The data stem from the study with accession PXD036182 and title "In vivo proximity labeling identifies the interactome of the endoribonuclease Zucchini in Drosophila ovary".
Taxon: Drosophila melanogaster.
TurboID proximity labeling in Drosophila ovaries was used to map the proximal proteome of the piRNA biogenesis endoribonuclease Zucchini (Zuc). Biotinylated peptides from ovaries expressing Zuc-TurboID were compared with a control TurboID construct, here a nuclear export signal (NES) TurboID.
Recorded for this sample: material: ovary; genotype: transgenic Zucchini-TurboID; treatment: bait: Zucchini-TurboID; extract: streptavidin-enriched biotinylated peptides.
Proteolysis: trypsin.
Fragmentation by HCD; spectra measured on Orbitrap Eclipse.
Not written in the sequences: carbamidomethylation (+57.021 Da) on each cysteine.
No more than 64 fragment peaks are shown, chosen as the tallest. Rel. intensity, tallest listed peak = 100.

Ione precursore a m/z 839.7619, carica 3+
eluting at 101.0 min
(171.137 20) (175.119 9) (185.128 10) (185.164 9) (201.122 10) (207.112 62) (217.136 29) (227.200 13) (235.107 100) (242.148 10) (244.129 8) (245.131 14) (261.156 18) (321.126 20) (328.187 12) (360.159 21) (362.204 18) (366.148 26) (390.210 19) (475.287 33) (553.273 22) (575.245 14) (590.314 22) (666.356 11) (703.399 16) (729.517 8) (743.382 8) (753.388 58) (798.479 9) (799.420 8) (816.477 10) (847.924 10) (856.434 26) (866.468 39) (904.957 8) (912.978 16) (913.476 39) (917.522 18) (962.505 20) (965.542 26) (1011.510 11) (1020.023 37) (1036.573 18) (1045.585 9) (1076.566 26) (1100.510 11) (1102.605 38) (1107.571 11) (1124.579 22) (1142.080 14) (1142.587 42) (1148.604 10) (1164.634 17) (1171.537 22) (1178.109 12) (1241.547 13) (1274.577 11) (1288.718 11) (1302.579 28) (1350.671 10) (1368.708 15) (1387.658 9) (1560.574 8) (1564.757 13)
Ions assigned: none
Proposed peptide: unassigned